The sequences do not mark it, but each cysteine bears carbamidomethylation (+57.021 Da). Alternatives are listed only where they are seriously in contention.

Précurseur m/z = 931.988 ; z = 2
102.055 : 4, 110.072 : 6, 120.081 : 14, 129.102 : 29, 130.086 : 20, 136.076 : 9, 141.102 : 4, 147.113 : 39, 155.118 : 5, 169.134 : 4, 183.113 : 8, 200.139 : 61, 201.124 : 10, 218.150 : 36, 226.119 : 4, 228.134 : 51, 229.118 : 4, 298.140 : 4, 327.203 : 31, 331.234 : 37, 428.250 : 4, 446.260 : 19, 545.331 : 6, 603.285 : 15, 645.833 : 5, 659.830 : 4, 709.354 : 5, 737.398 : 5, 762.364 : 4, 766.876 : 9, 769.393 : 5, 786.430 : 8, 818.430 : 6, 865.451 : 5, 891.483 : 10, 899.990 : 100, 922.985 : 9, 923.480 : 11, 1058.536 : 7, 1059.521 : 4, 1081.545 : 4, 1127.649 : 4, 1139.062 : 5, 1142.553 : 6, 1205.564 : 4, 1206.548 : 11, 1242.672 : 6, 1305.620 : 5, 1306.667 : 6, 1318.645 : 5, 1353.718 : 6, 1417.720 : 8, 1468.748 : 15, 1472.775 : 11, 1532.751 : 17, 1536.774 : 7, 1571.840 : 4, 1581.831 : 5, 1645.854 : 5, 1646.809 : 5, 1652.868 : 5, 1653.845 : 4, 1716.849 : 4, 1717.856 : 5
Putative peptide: NLVTEDVMRM[Oxidation]LVDLAK (prob. 70%) / NLVTEDVM[Oxidation]RMLVDLAK (prob. 30%)
Fragment matches (first sequence): 147.113: y(1), 218.150: y(2), 331.234: y(3), 446.260: y(4), 545.331: y(5), 1536.774: y(13), 818.430: y(14)^2+, 228.134: b(2), 327.203: b(3), 428.250: b(4), 1058.536: b(9), 1205.564: b(10), 603.285: b(10)^2+, 1318.645: b(11), 659.830: b(11)^2+, 1417.720: b(12), 709.354: b(12)^2+, 1532.751: b(13), 766.876: b(13)^2+, 1716.849: b(15), 129.102: y(1)-H2O, 130.086: y(1)-NH3, 201.124: y(2)-NH3, 1472.775: y(13)-CH4SO, 1571.840: y(14)-CH4SO, 786.430: y(14)-CH4SO^2+, 1353.718: b(12)-CH4SO, 1468.748: b(13)-CH4SO, 1581.831: b(14)-CH4SO, 1652.868: b(15)-CH4SO, 200.139: a(2), 899.990: prec-CH4SO^2+, 922.985: prec-H2O^2+, 923.480: prec-NH3^2+, 229.118: DL internal, 102.055: immonium E, 1717.856: b(15) isotope

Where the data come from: Derived from Homo sapiens. Conditions of this sample: method: Q Exactive, LC-MS/MS. The proteins had been digested by trypsin. Dissociation method: HCD.